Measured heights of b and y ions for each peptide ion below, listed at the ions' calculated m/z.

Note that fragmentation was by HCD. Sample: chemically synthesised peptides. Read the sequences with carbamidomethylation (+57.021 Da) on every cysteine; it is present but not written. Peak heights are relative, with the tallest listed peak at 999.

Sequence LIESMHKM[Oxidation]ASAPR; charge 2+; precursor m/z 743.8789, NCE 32
* 175.119 318 y1
* 227.175 681 b2
* 272.172 272 y2
* 343.209 227 y3
* 356.218 227 b3
* 430.241 227 y4
* 443.250 272 b4
* 457.237 636 y8(2+)
* 501.278 409 y5
* 522.758 182 y9(2+)
* 566.273 726 y10(2+)
* 630.795 999 y11(2+)
* 648.313 636 y6
* 687.337 363 y12(2+)
* 711.349 318 b6
* 776.408 681 y7
* 839.444 272 b7
* 913.467 545 y8
* 1131.540 227 y10
* 1260.582 545 y11

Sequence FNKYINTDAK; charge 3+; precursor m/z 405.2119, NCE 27
* 147.113 270 y1
* 217.616 40 y4(2+)
* 218.150 999 y2
* 262.119 140 b2
* 333.177 200 y3
* 390.214 140 b3
* 390.706 20 b6(2+)
* 434.225 380 y4
* 441.229 10 b7(2+)
* 476.759 240 y8(2+)
* 498.743 30 b8(2+)
* 533.780 400 y9(2+)
* 548.267 579 y5
* 553.277 410 b4
* 661.352 280 y6
* 666.361 70 b5
* 780.404 20 b6
* 824.415 430 y7

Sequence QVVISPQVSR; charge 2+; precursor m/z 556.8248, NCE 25
* 175.119 20 y1
* 228.134 370 b2
* 262.151 50 y2
* 293.669 120 y5(2+)
* 327.203 200 b3
* 337.185 70 y6(2+)
* 361.219 30 y3
* 393.727 50 y7(2+)
* 440.287 40 b4
* 443.261 40 y8(2+)
* 489.278 20 y4
* 527.319 20 b5
* 586.331 619 y5
* 673.363 999 y6
* 786.447 649 y7
* 885.515 849 y8
* 984.584 20 y9

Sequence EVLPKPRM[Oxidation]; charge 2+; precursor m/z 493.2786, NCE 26
* 229.118 434 b2
* 322.681 391 y5(2+)
* 342.202 87 b3
* 379.223 434 y6(2+)
* 419.207 130 y3
* 428.757 87 y7(2+)
* 644.355 999 y5
* 757.439 130 y6

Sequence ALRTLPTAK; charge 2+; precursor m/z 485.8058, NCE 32
* 147.113 999 y1
* 185.128 60 b2
* 218.150 709 y2
* 278.184 50 b5(2+)
* 319.198 100 y3
* 326.711 280 b6(2+)
* 341.230 130 b3
* 377.235 110 b7(2+)
* 393.745 20 y7(2+)
* 412.753 30 b8(2+)
* 416.250 330 y4
* 442.277 140 b4
* 450.287 30 y8(2+)
* 529.334 30 y5
* 555.361 939 b5
* 630.382 70 y6
* 652.414 30 b6
* 753.462 689 b7
* 786.483 30 y7
* 824.499 629 b8

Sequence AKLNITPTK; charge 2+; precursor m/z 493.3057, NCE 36
* 147.113 190 y1
* 200.139 340 b2
* 248.160 160 y2
* 313.223 120 b3
* 345.213 999 y3
* 427.266 30 b4
* 446.261 290 y4
* 457.787 90 y8(2+)
* 540.350 40 b5
* 559.345 80 y5
* 641.398 50 b6
* 673.388 310 y6
* 786.472 539 y7